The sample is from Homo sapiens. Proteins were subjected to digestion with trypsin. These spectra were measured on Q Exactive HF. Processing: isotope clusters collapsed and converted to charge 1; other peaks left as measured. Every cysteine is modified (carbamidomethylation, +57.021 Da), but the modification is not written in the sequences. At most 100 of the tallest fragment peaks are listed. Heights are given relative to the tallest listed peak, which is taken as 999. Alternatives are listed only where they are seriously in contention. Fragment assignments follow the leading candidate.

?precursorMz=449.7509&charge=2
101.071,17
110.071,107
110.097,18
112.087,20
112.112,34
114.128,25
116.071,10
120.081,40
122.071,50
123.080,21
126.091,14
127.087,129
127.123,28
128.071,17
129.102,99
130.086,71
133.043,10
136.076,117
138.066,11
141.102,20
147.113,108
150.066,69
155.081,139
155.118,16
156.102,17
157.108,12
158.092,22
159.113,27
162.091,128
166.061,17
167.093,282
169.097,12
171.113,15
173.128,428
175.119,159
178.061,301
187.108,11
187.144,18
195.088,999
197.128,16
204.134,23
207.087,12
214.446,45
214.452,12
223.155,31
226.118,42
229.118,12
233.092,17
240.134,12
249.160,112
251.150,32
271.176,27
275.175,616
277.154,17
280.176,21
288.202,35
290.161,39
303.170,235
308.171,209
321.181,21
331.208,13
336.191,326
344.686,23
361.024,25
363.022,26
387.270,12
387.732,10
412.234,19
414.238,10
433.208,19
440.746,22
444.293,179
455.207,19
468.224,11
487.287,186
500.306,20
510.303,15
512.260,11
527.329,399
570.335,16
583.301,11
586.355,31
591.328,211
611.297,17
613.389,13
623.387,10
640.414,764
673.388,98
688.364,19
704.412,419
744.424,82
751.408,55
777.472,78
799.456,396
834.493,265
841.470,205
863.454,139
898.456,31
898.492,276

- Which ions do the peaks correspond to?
  175.119	y1 +R
288.202	y2 +L
387.270	y3 +V
444.293	y4 +G
591.328	y5 +M(ox)
704.412	y6 +L
841.470	y7 +H
195.088	b2 +GH
308.171	b3 +L
455.207	b4 +M(ox)
611.297	b6 +GV
157.108	y1-H2O
158.092	y1-NH3
271.176	y2-NH3
527.329	y5-CH4SO
640.414	y6-CH4SO
777.472	y7-CH4SO
290.161	b3-H2O
167.093	a2
280.176	a3
583.301	a6
440.746	p-H2O++
898.492	p
110.071	imm H
112.087	imm R-NH3

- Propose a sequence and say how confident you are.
  GHLM(ox)GVLR
Match probability: 99%

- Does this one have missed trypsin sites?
  There are none.